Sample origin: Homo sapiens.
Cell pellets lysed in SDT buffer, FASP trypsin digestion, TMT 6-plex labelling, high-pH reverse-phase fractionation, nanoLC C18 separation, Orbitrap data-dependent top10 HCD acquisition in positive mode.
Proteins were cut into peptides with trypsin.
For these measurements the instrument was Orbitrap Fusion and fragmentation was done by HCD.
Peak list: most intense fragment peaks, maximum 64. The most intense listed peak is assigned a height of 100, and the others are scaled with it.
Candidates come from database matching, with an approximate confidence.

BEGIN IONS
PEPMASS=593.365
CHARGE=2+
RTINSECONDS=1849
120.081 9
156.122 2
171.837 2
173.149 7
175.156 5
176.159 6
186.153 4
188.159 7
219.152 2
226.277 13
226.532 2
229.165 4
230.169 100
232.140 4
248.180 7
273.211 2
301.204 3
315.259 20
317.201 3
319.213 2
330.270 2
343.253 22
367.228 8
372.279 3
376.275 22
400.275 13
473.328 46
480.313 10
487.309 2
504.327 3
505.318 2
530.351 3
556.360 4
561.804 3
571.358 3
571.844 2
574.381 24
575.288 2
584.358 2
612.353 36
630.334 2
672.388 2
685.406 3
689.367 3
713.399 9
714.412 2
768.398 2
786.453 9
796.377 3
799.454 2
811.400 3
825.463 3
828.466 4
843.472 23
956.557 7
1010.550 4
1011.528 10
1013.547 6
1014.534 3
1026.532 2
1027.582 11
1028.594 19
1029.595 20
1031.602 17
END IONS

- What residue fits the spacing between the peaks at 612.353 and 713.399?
  The residue mass of threonine (T) is 101.048, which matches the gap of 101.046.

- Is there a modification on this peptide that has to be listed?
  Yes, report a TMT 6/10/11-plex tag on the N-terminus and a TMT 6/10/11-plex tag on K7.

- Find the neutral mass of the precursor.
  Result 1184.715 Da; calc: (m/z − 1.00728) × 2.

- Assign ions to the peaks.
  230.169 (whole tag), 315.259 (a1), 343.253 (b1), 372.279 (a2), 376.275 (y1), 400.275 (b2), 473.328 (y2), 556.360 (y3-H2O), 574.381 (y3), 584.358 (precursor-H2O++), 612.353 (b4), 685.406 (a5), 713.399 (b5), 786.453 (y5), 825.463 (y6-H2O), 843.472 (y6)

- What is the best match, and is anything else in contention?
  [TMT6plex]-LGPDTPK[TMT6plex]
Match probability: 0.95
Next best: none